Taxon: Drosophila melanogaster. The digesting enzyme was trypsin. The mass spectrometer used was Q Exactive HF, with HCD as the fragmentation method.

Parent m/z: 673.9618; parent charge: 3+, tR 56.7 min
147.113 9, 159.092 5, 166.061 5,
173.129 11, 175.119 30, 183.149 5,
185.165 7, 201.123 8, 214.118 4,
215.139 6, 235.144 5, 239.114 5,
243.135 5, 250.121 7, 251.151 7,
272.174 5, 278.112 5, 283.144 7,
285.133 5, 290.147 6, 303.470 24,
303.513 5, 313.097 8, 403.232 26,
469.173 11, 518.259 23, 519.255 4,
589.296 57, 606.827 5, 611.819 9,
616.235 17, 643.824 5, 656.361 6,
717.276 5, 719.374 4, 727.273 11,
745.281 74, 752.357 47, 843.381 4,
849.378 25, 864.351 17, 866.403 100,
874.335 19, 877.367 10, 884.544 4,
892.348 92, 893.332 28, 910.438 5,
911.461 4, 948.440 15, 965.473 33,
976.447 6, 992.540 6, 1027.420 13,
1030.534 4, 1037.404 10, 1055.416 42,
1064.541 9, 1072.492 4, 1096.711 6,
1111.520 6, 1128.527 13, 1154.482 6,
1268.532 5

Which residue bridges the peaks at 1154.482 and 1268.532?
Spacing 114.050 -> asparagine (N), residue mass 114.043.

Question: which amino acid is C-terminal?
Arginine (R).

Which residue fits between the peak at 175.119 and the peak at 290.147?
Peak-to-peak difference 115.028; matches aspartate (D), residue mass 115.027.

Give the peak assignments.
175.119 y1; 290.147 y2; 403.232 y3; 518.259 y4; 589.296 y5; 752.357 y6; 866.403 y7; 965.473 y8; 1128.527 y9; 239.114 b2; 469.173 b4; 616.235 b5; 745.281 b6; 892.348 b7; 1055.416 b8; 1154.482 b9; 1268.532 b10; 849.378 y7-NH3; 948.440 y8-NH3; 1111.520 y9-NH3; 727.273 b6-H2O; 874.335 b7-H2O; 1037.404 b8-H2O; 864.351 a7; 1027.420 a8; 214.118 int VN; 250.121 int NY-CO; 278.112 int NY

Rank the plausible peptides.
#1 HTDDFEFYVNYADLDR: confident

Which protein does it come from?
Hypoxia up-regulated protein 1 (Grp170, O46067), residues 469 to 484.

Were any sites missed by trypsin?
Zero.